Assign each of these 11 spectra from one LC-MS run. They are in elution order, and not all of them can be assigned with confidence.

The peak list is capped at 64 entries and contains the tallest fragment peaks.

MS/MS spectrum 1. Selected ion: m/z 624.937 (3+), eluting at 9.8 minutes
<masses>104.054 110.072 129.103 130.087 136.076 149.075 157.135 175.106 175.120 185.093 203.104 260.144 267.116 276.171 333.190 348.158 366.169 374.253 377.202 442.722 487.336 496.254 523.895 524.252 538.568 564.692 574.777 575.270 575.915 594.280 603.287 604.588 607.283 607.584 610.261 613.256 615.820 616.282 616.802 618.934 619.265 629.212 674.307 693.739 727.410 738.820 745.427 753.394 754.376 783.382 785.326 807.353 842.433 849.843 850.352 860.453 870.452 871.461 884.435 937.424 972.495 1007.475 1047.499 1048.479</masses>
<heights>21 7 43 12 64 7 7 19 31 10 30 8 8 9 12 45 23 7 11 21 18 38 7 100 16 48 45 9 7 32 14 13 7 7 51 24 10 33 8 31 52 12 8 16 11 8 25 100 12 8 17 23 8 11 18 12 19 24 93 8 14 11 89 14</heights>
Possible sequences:
1) MQHEANYTDEELAKR + a calcium ion in place of two protons (+37.947 Da) (site open) | 90%
Annotated peaks: immonium M = 104.05; immonium H = 110.07; immonium Y = 136.08; y1 = 175.12; y3 = 374.25; y4 = 487.34; y13 3+ = 538.57; b9 2+ = 564.69; precursor-H2O 3+ = 618.93; precursor-NH3 3+ = 619.27; b10 2+ = 629.21; b11 2+ = 693.74; y6-H2O = 727.41; y12 2+ = 738.82; y6 = 745.43; y13 2+ = 807.35; y7-H2O = 842.43; b14 2+ = 849.84; b14 2+ isotope = 850.35; y7 = 860.45

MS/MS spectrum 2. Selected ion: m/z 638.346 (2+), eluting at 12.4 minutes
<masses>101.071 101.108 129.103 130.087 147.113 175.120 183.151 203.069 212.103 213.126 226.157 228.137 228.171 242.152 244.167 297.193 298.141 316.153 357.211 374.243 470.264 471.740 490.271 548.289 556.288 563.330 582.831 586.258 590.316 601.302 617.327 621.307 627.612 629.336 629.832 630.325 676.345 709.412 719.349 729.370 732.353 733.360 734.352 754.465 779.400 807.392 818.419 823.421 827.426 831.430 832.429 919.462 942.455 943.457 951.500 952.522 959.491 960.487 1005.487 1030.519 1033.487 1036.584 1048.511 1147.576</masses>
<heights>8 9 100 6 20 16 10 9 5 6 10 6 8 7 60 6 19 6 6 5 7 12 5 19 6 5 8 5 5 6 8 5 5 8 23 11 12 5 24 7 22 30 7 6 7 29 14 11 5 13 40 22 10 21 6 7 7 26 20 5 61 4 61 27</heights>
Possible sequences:
1) KVETVYD[-18.0106]NVAR | 85%
2) another sequence or form | 15%
Annotated peaks: a1 = 101.11; y1 = 175.12; b2 = 228.17; b3 = 357.21; y5 = 556.29; precursor-H2O 2+ = 629.34; precursor-NH3 2+ = 629.83; y6 = 719.35; y7 = 818.42; y8 = 919.46; b9 = 1030.52; y9 = 1048.51; y10 = 1147.58

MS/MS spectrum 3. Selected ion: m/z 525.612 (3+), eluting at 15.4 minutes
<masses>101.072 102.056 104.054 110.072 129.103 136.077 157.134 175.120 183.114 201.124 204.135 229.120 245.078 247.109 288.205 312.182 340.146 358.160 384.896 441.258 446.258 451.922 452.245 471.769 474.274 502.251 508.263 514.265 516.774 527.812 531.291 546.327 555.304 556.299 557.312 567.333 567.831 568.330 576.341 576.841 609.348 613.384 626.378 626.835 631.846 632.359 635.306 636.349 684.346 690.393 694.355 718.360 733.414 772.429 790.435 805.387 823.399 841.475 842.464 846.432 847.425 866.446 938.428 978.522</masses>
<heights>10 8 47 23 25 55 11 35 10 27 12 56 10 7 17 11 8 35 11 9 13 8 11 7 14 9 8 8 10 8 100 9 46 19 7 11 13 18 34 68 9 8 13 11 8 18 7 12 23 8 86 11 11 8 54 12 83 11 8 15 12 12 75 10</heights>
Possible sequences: no peptide assigned

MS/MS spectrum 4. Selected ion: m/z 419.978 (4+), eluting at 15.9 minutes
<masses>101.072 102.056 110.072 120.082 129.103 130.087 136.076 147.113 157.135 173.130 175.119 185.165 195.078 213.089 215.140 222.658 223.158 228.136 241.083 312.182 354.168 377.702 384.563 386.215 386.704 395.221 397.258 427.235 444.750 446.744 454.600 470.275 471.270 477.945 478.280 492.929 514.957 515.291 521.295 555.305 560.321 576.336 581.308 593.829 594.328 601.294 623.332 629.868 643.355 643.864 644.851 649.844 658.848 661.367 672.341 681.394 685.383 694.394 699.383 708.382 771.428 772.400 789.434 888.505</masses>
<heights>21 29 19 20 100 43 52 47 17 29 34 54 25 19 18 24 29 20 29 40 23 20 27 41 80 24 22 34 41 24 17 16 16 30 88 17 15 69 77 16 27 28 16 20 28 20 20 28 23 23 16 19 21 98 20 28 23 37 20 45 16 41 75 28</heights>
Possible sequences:
1) SLREDALKLH[+15.9949]ADHR | 35%
2) another sequence or form | 65%
Annotated peaks: immonium E = 102.06; immonium H = 110.07; a2 = 173.13; y1 = 175.12; y2 = 312.18; y7 2+ = 446.74; y12 3+ = 492.93; b5 = 601.29; b6 = 672.34

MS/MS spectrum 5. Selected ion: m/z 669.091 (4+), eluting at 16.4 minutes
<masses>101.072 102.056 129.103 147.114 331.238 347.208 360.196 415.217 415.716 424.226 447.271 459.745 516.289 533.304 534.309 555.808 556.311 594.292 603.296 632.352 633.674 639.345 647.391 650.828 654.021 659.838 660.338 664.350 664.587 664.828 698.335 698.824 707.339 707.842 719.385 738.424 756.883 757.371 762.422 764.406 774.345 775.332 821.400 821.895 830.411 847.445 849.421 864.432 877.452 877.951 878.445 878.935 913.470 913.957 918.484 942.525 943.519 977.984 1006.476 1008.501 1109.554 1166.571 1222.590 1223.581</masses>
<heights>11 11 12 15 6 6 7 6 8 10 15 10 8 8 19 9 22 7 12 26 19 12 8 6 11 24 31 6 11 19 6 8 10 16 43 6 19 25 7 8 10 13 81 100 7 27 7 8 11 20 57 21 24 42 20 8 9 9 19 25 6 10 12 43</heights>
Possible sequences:
1) N[+0.9840]GRTETDGRPELSVEIAQSGQSGRK | 80%
2) another sequence or form | 20%
Annotated peaks: immonium Q = 101.07; immonium E = 102.06; y1-H2O = 129.10; y1 = 147.11; y7 2+ = 360.20; y8-H2O 2+ = 415.22; y8-NH3 2+ = 415.72; y8 2+ = 424.23; y4 = 447.27; y9 2+ = 459.75; y10 2+ = 516.29; y6 = 632.35; y18 3+ = 633.67; precursor-H2O 4+ = 664.59; precursor-NH3 4+ = 664.83; b13 2+ = 707.84; y7 = 719.39; b14 2+ = 757.37; b7 = 775.33; b15 2+ = 821.90; y8-NH3 = 830.41; y8 = 847.45; b16 2+ = 878.45; b17 2+ = 913.96; y9 = 918.48; b18 2+ = 977.98

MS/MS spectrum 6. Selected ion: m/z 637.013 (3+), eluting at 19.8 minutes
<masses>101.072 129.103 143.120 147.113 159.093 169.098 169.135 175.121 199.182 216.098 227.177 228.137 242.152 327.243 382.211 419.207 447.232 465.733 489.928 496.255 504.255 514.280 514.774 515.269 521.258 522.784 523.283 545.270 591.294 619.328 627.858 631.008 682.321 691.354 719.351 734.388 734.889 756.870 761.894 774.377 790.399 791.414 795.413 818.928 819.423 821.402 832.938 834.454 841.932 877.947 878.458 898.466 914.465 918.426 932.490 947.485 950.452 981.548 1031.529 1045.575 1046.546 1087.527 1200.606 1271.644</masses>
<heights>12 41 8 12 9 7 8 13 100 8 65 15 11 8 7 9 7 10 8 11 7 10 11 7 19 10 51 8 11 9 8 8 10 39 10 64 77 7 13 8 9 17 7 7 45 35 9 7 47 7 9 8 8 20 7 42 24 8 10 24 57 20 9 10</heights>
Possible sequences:
1) LLTNPVALHGDEKGW[+31.9898]VK | 80%
2) another sequence or form | 20%
Annotated peaks: y1-H2O = 129.10; y1 = 147.11; immonium W = 159.09; a2 = 199.18; b2 = 227.18; internal NPVA = 382.21; y3-NH3 = 447.23; y4-NH3 = 504.26; precursor-H2O 3+ = 631.01; y13 2+ = 734.39; y13 2+ isotope = 734.89; y14 2+ = 791.41; y15-H2O 2+ = 832.94; y15 2+ = 841.93; y16 2+ = 898.47; y8 = 950.45; y9 = 1087.53; y10 = 1200.61; y11 = 1271.64

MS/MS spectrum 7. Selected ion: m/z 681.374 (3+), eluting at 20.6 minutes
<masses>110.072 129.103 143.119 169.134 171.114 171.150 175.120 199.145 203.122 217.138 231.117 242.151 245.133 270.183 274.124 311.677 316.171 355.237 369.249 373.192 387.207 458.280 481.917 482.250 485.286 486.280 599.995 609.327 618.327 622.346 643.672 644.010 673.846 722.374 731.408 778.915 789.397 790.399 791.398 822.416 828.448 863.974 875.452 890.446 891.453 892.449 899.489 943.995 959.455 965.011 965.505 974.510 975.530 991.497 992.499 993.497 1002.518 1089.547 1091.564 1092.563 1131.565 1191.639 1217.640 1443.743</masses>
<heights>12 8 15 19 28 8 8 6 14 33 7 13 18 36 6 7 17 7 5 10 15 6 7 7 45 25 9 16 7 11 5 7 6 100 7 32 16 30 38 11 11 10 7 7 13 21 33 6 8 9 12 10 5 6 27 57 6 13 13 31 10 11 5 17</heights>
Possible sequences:
1) IMAAVLPEKDVD[-18.0106]GVHPVNR | 85%
2) another sequence or form | 15%
Annotated peaks: immonium H = 110.07; internal AV-CO = 143.12; internal AV = 171.11; y1 = 175.12; a2 = 217.14; internal AAV = 242.15; b2 = 245.13; internal MAA = 274.12; y5 2+ = 311.68; b3 = 316.17; internal AAVL = 355.24; internal MAAV = 373.19; b4 = 387.21; a5 = 458.28; y4 = 485.29; b5 = 486.28; y17 3+ = 600.00; y11 2+ = 609.33; y5 = 622.35; y18 3+ = 643.67; y18 3+ isotope = 644.01; y12 2+ = 673.85; y13 2+ = 722.37; y14 2+ = 778.92; y15 2+ = 828.45; y16 2+ = 863.97; y8 = 875.45; y17 2+ = 899.49; y18 2+ = 965.01; y18 2+ isotope = 965.51; y10 = 1089.55; y11 = 1217.64; y13 = 1443.74

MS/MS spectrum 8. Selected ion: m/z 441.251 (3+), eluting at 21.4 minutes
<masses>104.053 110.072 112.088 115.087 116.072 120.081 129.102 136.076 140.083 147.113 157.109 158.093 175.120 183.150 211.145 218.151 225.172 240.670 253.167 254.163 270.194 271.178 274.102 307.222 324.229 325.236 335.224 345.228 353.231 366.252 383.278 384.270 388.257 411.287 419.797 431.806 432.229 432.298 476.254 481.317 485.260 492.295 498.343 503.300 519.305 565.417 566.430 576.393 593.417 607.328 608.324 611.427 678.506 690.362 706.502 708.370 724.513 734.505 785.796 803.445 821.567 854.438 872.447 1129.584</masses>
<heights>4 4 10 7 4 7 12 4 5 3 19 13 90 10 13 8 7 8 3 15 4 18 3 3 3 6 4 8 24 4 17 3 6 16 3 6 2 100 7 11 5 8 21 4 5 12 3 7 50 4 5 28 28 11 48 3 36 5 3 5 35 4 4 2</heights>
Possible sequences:
1) RPVPE[-18.0106]ELMAVAK | 20%
2) RPVPEE[-18.0106]LMAVAK | 20%
3) another sequence or form | 60%
These differ only in where the modification sits.
Annotated peaks, assuming the first: immonium M = 104.05; immonium R-NH3 = 112.09; y1-H2O = 129.10; y1 = 147.11; y2 = 218.15; b2 = 254.16; a3 = 325.24; b3-H2O = 335.22; b3 = 353.23; y4 = 388.26; y9-H2O 2+ = 476.25; y9 2+ = 485.26; b6 = 690.36; b7 = 803.45

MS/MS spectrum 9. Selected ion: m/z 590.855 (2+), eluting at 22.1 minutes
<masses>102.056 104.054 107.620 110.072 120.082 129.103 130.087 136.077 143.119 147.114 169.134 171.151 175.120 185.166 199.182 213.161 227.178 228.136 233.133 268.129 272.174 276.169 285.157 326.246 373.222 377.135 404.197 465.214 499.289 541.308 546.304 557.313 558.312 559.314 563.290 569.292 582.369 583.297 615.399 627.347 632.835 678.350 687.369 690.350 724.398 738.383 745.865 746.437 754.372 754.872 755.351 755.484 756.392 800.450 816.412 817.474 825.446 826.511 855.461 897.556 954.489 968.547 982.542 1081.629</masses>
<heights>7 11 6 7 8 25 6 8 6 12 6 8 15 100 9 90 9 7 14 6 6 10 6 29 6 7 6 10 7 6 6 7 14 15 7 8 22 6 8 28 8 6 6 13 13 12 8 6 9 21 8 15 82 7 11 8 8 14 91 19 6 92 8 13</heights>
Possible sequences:
1) VLLVEQD[-18.0106]GVVK | 85%
2) another sequence or form | 15%
Annotated peaks: immonium E = 102.06; y1-H2O = 129.10; y1-NH3 = 130.09; y1 = 147.11; a2 = 185.17; internal LL-CO = 199.18; b2 = 213.16; internal LL = 227.18; b3 = 326.25; y5 = 499.29; y6 = 627.35; y7-H2O = 738.38; y7 = 756.39; y8 = 855.46; y9 = 968.55; y10 = 1081.63

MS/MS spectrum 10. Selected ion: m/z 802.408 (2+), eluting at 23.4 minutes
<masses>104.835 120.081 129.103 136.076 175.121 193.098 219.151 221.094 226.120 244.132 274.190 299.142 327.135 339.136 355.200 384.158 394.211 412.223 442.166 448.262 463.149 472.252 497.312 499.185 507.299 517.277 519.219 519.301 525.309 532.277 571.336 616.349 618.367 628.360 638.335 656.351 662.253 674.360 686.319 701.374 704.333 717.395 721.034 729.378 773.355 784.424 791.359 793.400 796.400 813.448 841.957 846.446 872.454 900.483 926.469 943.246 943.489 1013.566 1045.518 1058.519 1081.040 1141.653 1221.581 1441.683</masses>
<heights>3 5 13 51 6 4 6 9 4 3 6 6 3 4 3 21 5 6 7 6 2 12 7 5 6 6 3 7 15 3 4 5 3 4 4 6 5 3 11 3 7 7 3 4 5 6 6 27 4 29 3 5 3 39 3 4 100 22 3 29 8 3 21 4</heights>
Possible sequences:
1) EW[+31.9898]DKLSPAIEEVR | 85%
2) another sequence or form | 15%
Annotated peaks: y1 = 175.12; y2 = 274.19; b3 = 463.15; y4 = 532.28; y10 2+ = 571.34; b5-H2O = 686.32; b5 = 704.33; y12-NH3 2+ = 729.38; b6-H2O = 773.36; b6 = 791.36; precursor-H2O 2+ = 793.40; y7 = 813.45; y8 = 900.48; y9 = 1013.57; y10 = 1141.65

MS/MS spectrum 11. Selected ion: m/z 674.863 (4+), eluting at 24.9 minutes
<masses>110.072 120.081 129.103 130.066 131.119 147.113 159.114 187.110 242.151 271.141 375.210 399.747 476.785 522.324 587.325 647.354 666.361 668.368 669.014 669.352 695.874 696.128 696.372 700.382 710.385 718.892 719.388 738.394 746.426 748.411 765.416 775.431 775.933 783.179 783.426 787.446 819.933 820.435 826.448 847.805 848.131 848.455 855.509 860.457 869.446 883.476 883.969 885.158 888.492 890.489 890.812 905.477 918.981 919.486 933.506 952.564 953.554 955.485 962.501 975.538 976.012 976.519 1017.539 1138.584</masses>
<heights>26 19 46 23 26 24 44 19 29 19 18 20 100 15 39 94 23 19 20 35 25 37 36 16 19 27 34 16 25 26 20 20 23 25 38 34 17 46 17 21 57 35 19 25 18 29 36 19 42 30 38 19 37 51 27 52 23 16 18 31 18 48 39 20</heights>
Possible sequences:
1) GIFHKDKLPNGQTLTDANVGQW[+15.9949]IK | 35%
2) another sequence or form | 65%
Annotated peaks: immonium H = 110.07; immonium F = 120.08; y1-H2O = 129.10; y1 = 147.11; internal NVG = 271.14; y5 = 647.35; b12 2+ = 668.37; b13-NH3 2+ = 710.39; b13 2+ = 718.89; b13 2+ isotope = 719.39; y6 = 746.43; b14 2+ = 775.43; b14 2+ isotope = 775.93; b7 = 826.45; y7 = 860.46; b16 2+ = 883.48; b17 2+ = 918.98; b17 2+ isotope = 919.49; b18 2+ = 976.01

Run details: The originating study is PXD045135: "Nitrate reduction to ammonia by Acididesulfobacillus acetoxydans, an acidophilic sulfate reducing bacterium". The sample analysed here came from Acididesulfobacillus acetoxydans. The sample: strain: DSM 29876; material: cells; medium: anoxic basal medium with glycerol and yeast extract; time: mid-exponential phase; treatment: nitrate as electron acceptor (20 mM nitrate). Proteins were digested with trypsin. Fragmentation: HCD; instrument: Orbitrap Exploris 480.